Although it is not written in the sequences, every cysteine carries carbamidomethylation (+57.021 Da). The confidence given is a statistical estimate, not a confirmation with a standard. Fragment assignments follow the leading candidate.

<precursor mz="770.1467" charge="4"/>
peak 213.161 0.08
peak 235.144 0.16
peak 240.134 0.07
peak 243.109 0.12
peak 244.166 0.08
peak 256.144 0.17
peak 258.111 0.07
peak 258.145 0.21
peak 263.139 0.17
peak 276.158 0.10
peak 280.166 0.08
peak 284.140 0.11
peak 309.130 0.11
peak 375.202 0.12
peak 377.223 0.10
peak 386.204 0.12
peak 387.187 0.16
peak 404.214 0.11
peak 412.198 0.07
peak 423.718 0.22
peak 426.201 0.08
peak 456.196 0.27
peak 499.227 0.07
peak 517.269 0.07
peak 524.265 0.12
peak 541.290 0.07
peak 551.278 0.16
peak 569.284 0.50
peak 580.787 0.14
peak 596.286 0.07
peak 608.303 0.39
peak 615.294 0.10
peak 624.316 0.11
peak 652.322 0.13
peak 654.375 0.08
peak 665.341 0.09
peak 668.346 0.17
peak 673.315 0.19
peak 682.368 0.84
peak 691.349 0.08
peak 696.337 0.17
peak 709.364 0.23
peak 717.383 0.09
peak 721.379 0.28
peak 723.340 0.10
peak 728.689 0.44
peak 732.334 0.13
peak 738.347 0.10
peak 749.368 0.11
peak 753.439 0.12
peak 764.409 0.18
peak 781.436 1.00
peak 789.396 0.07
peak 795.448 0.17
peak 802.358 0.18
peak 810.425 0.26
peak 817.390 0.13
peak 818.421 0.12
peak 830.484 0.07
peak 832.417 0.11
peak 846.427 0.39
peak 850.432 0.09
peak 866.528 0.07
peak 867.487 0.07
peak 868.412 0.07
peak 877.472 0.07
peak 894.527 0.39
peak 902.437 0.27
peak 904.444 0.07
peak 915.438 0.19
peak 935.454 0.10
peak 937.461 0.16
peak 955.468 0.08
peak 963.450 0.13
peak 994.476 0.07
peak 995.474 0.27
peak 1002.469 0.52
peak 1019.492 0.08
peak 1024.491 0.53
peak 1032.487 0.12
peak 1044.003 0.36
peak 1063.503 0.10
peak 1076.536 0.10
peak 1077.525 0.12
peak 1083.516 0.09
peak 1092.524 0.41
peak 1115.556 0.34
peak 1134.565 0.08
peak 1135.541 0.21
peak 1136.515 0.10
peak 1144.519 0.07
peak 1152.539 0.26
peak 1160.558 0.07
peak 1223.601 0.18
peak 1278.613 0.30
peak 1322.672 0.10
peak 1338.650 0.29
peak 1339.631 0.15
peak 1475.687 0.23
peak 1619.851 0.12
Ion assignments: 213.161 -> int LV, 256.144 -> int PW-CO, 258.111 -> int QE, 258.145 -> y2-H2O, 276.158 -> y2, 284.140 -> int PW, 309.130 -> b3, 375.202 -> int NFI, 386.204 -> y3-H2O, 387.187 -> y3-NH3, 404.214 -> y3, 412.198 -> int PWGA, 456.196 -> b4, 499.227 -> int PWGAS, 524.265 -> int SIHW, 541.290 -> a5, 551.278 -> y4, 569.284 -> b5, 596.286 -> int PPWGAS, 608.303 -> y5, 654.375 -> a6, 665.341 -> b6-NH3, 682.368 -> b6, 696.337 -> y18^3, 721.379 -> y6, 728.689 -> y19^3, 738.347 -> y12^2, 753.439 -> a7, 764.409 -> b7-NH3, 781.436 -> b7, 832.417 -> y7-H2O, 850.432 -> y7, 866.528 -> a8, 894.527 -> b8, 902.437 -> y16^2, 937.461 -> y8, 995.474 -> y17^2, 1024.491 -> y9, 1044.003 -> y18^2, 1083.516 -> y19-H2O^2, 1092.524 -> y19^2, 1152.539 -> y10, 1475.687 -> y12
Suggested sequence: GHNFILVLPPWGASIHWQSSELGFQEK, 99%
Mods: none | Molecular formula: C145H209N37O38 | Calculated mass: 3076.5559 Da | Bonds covered: 19 of 26 | From protein: GDP-fucose protein O-fucosyltransferase 2 (M513_01397, A0A085MKI1) | Location: 80-106 | Species: Trichuris suis | Precursor neutral mass: 3076.558 Da

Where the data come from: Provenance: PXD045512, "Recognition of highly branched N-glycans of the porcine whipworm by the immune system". Derived from Trichuris suis. Digestion was done with trypsin. Mass spectrometer: Q Exactive.